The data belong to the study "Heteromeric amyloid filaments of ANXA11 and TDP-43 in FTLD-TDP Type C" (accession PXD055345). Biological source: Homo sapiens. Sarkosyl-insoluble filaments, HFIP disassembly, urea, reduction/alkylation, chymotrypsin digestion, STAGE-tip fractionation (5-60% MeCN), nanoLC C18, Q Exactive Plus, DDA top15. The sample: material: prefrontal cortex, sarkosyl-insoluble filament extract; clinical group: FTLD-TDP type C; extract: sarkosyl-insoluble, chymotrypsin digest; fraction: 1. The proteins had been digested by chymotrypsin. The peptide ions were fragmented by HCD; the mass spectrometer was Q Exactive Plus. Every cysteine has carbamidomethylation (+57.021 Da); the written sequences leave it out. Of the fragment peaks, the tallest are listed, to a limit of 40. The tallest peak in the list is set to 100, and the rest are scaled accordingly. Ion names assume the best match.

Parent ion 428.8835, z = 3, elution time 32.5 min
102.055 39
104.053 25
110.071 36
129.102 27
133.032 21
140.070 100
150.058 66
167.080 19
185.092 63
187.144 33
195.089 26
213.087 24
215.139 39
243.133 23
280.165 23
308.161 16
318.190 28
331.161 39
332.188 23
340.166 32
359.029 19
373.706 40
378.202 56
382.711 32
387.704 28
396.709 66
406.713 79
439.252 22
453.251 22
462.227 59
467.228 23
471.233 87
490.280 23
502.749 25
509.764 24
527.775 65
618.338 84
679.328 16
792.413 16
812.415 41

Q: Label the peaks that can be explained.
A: {"471.233": "y8^2", "618.338": "y5", "406.713": "y7^2", "150.058": "y1", "527.775": "y9^2", "462.227": "y8-18^2", "378.202": "y6^2", "812.415": "y7", "215.139": "int. TL", "102.055": "a1", "110.071": "Imm-H", "187.144": "int. TL-28", "195.089": "int. GH", "104.053": "Imm-M", "502.749": "b9-18^2", "213.087": "b2-18", "243.133": "int. LE", "467.228": "b8-18^2", "490.280": "y4"}

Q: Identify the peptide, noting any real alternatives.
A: ETLEGHQRAIM (prob. 0.99)

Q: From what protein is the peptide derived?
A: Flotillin-1 (FLOT1, O75955), residues 102 to 112.

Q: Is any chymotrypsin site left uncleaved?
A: Cleavage was missed after L3, for a total of 1.

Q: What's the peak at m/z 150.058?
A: The identity of the m/z 150.058 peak is y1: the last residue (M), charge 1+.

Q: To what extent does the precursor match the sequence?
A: Using the theoretical m/z of 428.8837, one obtains an error of -0.4 ppm.